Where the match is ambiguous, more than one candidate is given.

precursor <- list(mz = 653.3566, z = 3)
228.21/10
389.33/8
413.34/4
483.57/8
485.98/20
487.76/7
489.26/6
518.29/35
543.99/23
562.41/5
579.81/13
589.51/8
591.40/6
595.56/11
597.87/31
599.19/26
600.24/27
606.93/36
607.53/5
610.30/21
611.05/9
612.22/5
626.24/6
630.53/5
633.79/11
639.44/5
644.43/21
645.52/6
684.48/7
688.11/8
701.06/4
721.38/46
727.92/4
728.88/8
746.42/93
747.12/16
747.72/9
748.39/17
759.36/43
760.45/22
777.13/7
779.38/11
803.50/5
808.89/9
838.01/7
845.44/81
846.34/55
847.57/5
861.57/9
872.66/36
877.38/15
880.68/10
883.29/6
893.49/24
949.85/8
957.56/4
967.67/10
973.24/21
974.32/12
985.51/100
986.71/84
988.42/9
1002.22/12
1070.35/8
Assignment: REATADDLIKVVEELTR, good
Modifications: none | Calculated monoisotopic mass: 1957.0480 Da | Mass error: -0.0 ppm | Organism: Homo sapiens
Peak labels:
m/z 389.33: y3
m/z 487.76: y8²⁺
m/z 518.29: y4
m/z 543.99: y9²⁺
m/z 591.40: y10-H2O²⁺
m/z 597.87: b11-H2O²⁺
m/z 600.24: y10²⁺
m/z 606.93: b11²⁺
m/z 626.24: b6-H2O
m/z 644.43: b6
m/z 645.52: b6 M+1
m/z 721.38: b13²⁺
m/z 746.42: y6
m/z 759.36: b7
m/z 760.45: b7 M+1
m/z 845.44: y7
m/z 846.34: y7 M+1
m/z 985.51: b9

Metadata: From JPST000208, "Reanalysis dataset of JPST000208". The material is from Homo sapiens. Sample conditions: material: cultured cells; health: colorectal cancer; mixed cell lines: SW480 (non-metastatic) and SW620 (metastatic). The proteins had been digested by trypsin. Mass spectrometer: LTQ Orbitrap Velos. Fragment masses are of low resolution, good to about 0.5 m/z.